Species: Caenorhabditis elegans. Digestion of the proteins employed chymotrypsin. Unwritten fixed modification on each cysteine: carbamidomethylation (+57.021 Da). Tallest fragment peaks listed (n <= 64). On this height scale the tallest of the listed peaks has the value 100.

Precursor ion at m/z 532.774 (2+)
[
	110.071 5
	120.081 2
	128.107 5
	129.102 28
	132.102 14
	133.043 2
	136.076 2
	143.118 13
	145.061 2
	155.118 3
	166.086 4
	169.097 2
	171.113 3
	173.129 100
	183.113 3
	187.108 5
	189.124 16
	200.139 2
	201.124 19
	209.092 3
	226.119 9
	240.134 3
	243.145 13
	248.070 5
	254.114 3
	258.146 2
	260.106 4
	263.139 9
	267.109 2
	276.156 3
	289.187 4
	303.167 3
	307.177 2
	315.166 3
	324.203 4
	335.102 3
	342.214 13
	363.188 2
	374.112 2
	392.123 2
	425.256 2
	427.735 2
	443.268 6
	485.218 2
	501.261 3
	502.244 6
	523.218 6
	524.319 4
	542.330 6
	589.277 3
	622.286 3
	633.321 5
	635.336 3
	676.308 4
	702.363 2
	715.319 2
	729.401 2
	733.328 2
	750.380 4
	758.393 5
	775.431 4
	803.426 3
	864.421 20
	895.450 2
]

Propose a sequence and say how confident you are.
TVNKVCSSGL
Certainty: 99%
Runners-up: none

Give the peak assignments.
132.102 is y1 +L, 189.124 is y2 +G, 276.156 is y3 +S, 363.188 is y4 +S, 523.218 is y5 +C, 622.286 is y6 +V, 750.380 is y7 +K, 864.421 is y8 +N, 201.124 is b2 +TV, 315.166 is b3 +N, 542.330 is b5 +KV, 702.363 is b6 +C, 171.113 is y2-H2O, 258.146 is y3-H2O, 183.113 is b2-H2O, 524.319 is b5-H2O, 173.129 is a2, 145.061 is SG internal, 243.145 is NK internal, 248.070 is CS internal, 260.106 is VC internal, 335.102 is CSS internal, 342.214 is VNK internal, 392.123 is CSSG internal, 502.244 is NKVC internal, 133.043 is immonium C(cam)